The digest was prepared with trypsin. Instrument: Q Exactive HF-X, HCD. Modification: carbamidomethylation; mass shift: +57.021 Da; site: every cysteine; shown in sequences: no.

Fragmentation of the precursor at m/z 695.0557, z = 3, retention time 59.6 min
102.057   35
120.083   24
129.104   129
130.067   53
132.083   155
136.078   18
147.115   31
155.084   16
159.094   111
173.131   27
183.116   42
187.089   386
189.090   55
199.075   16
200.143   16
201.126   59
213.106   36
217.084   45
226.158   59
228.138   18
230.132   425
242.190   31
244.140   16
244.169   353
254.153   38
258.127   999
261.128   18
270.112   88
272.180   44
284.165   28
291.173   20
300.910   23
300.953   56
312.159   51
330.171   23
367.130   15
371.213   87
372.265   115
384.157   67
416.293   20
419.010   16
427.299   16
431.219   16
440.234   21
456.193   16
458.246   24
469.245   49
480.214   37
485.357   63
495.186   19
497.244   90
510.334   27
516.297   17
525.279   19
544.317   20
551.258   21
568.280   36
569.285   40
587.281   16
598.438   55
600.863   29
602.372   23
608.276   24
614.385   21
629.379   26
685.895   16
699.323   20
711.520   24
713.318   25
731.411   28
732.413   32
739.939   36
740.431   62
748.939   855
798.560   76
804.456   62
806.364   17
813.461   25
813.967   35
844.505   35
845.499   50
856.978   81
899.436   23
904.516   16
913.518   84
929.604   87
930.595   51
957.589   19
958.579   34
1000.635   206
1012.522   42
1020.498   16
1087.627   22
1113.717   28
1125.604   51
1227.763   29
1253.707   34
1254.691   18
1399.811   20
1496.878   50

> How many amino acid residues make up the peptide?
19 residues long.

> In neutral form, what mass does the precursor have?
Take the m/z, subtract 1.00728, multiply what remains by 3, and you get 2082.145 Da.

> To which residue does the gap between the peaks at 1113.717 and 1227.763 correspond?
The gap comes to 114.046. The residue that fits is asparagine (N), residue mass 114.043.

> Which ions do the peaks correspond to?
imm. E 102.06; y1-H2O 129.10; y1 147.12; internal PG 155.08; imm. W 159.09; internal LS-CO 173.13; internal LS-H2O 183.12; internal SE-CO 189.09; internal SE-H2O 199.08; internal NI-CO 200.14; internal LS 201.13; internal SE 217.08; y2-H2O 226.16; internal NI 228.14; a2 230.13; internal LK 242.19; y2 244.17; b2 258.13; internal PGD 270.11; internal LSE-H2O 312.16; internal LSE 330.17; b3 371.21; y3 372.27; internal PGDN 384.16; internal SLIL 427.30; b4-H2O 440.23; b4 458.25; y4 485.36; internal PGDNI 497.24; internal PGDNIA 568.28; b5-H2O 569.29; y5 598.44; y11++ 614.39; y6 711.52; y14-H2O++ 739.94; y14-NH3++ 740.43; y14++ 748.94; y7 798.56; y15-H2O++ 804.46; y15++ 813.46; y15++ iso1 813.97; y16++ 856.98; y17-H2O++ 904.52; y17++ 913.52; y8 929.60; y9 1000.64; y10 1113.72; y11 1227.76; y13 1399.81; y14 1496.88

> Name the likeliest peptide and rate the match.
AWLSEPGDNIAMSLILKPK
Probability: 99%

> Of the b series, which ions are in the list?
b2, b3 and b4.

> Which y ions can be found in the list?
y1, y2, y3, y4, y5, y6, y7, y8, y9, y10, y11, y13, y14, y15, y16 and y17.